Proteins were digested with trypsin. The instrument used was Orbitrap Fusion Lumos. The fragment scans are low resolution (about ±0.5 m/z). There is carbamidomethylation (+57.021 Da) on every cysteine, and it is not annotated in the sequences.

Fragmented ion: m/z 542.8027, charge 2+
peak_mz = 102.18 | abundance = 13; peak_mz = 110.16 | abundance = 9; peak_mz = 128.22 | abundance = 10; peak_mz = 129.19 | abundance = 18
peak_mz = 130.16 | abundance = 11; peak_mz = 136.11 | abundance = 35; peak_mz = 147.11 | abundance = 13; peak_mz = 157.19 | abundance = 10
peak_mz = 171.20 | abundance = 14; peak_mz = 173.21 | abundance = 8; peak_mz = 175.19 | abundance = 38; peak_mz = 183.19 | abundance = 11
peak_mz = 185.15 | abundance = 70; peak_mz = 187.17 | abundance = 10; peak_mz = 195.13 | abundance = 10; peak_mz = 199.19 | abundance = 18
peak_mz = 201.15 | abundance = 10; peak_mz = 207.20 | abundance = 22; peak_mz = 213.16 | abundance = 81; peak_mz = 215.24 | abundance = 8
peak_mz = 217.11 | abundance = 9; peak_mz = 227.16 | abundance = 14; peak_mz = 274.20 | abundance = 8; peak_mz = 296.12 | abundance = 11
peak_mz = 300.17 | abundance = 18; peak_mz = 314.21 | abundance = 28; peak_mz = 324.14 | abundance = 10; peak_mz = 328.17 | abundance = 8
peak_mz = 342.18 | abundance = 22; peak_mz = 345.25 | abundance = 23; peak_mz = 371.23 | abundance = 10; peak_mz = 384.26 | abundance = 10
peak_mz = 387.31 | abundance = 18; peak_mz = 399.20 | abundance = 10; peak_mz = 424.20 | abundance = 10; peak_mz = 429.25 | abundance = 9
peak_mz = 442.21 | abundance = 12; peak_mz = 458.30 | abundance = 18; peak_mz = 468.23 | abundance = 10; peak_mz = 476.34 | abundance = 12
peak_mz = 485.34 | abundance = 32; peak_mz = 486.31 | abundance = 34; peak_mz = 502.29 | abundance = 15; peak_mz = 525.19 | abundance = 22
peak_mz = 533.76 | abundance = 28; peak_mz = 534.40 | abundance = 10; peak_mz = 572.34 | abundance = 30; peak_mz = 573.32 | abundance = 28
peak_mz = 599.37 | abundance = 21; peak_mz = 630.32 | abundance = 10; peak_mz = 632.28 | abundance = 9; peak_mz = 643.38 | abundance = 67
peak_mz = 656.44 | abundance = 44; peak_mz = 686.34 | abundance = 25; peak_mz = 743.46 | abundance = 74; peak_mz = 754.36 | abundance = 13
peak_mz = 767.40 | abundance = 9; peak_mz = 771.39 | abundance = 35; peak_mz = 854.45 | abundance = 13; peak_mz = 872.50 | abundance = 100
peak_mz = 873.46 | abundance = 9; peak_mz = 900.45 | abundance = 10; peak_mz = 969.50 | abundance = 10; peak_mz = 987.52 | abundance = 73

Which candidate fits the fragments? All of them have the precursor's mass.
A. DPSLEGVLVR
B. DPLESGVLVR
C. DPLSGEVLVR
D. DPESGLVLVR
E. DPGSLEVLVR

DPESGLVLVR, listed as D. Ion types: b and y; matched: 10 for A, 10 for B, 9 for C, 14 for D and 9 for E.

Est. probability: 0.99
Explained peaks: 872.50 [y8], 213.16 [b2], 743.46 [y7], 185.15 [a2], 656.44 [y6], 175.19 [y1], 486.31 [y4], 485.34 [y9 2+], 533.76 [parent-H2O 2+], 314.21 [a3], 342.18 [b3], 599.37 [y5 or b6], 387.31 [y3], 157.19 [y1-H2O], 324.14 [b3-H2O], 969.50 [y9], 195.13 [b2-H2O], 468.23 [b5-H2O], 429.25 [b4], 873.46 [y8 isotope], 274.20 [y2]